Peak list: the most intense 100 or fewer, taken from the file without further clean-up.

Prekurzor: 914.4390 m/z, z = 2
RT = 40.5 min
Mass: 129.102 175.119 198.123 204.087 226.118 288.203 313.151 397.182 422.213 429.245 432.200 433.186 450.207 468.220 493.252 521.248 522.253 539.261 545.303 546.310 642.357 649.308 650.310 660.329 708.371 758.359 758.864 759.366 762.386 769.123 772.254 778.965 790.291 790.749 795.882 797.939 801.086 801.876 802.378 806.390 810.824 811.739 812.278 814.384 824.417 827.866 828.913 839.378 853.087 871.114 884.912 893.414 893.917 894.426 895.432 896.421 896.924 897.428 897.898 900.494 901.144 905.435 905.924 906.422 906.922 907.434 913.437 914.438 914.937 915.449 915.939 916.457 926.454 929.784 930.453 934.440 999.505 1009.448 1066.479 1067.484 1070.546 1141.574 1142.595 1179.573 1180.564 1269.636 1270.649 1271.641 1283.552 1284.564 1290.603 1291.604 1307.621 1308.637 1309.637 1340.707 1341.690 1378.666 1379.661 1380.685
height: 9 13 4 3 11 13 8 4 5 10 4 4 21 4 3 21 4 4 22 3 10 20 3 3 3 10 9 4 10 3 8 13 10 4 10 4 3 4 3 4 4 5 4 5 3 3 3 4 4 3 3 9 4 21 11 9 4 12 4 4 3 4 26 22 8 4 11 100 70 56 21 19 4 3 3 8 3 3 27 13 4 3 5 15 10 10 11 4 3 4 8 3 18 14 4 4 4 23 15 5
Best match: (+26.02)-QASHAQLGDAYDQEIR
Match probability: 90%
Explained intensity: 60%
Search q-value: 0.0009
Neutral mass: 1826.863 Da
Order not fixed by the main ion series: Q1-A2, A10-Y11, Q13-E14
Ions assigned: y1 (175.12) | a2 (198.12) | b2 (226.12) | y2 (288.20) | b3 (313.15) | a4 (422.21) | b4-18 (432.20) | b4-17 (433.19) | b4 (450.21) | a5 (493.25) | b5 (521.25) | b5 iso1 (522.25) | y4 (545.30) | y4 iso1 (546.31) | b6 (649.31) | b6 iso1 (650.31) | y5 (660.33) | y13^2 (758.36) | y13^2 iso1 (758.86) | y13^2 iso2 (759.37) | b7 (762.39) | y14^2 (801.88) | y14^2 iso1 (802.38) | y7 (894.43) | y7 iso1 (895.43) | precursor-18^2 (905.44) | precursor-17^2 (905.92) | precursor-17^2 iso1 (906.42) | precursor-17^2 iso2 (906.92) | precursor^2 (914.44) | precursor^2 iso1 (914.94) | b9 (934.44) | y8 (1009.45) | y9 (1066.48) | y9 iso1 (1067.48) | y10 (1179.57) | b12 (1283.55) | b12 iso1 (1284.56) | y11-17 (1290.60) | y11-17 iso1 (1291.60) | y11 (1307.62) | y12 (1378.67) | y12 iso1 (1379.66)

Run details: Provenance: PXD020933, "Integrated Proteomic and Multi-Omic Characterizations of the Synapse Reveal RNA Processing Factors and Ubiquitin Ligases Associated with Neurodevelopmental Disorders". Species listed for the study: Homo sapiens and Mus musculus. Conditions of this sample: strain: hiPSC-derived induced neurons; material: induced neurons; time: 3 weeks; extract: postsynaptic density fraction. The protein sample was treated with trypsin for digestion. Run on Q Exactive, fragmented with HCD.